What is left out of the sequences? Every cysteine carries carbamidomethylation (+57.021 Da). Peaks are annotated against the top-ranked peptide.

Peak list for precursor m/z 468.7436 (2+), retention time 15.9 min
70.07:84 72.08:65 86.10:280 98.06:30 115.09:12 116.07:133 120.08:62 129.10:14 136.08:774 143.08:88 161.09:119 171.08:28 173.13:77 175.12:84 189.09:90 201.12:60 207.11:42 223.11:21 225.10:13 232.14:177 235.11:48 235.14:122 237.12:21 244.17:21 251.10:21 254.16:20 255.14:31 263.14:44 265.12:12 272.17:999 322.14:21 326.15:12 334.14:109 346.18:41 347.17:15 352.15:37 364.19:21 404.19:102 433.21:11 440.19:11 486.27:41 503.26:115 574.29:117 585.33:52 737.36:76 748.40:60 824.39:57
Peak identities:
m/z 272.17: y2
m/z 136.08: imm Y
m/z 235.14: YV-CO internal
m/z 161.09: a2
m/z 334.14: b3-H2O
m/z 189.09: b2
m/z 70.07: imm P
m/z 175.12: y1
m/z 72.08: imm V
m/z 748.40: y6
m/z 585.33: y5
m/z 263.14: YV internal
m/z 486.27: y4
m/z 352.15: b3
m/z 255.14: y2-NH3
m/z 171.08: b2-H2O
m/z 237.12: TY-CO internal
m/z 254.16: y2-H2O
m/z 265.12: TY internal
m/z 433.21: b4-H2O
Peptide: STYVVDPR - 99%
Modifications: none
Formula: C41H65N11O14
Mass error: +1.5 ppm
Bond coverage: 5 of 7
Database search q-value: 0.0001
Organism: Myxococcus xanthus
Measured neutral mass: 935.473 Da
Residues whose order the peaks leave open: S1-T2, V5-D6
Probable second peptide in the scan: LSYAVGDGR/2 at m/z 469.24, with b2 201.12, y2 232.14, y3 347.17, b3 364.19, y4 404.19, y5 503.26, y6 574.29, y7 737.36, y8 824.39

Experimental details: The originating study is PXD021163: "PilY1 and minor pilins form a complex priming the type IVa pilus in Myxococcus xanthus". The sample comes from Myxococcus xanthus DK 1622. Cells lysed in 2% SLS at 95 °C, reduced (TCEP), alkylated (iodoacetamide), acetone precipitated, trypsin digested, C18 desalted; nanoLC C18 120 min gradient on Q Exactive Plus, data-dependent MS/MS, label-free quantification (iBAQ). Sample conditions: strain: DK1622 derivative. Proteins were proteolysed with trypsin.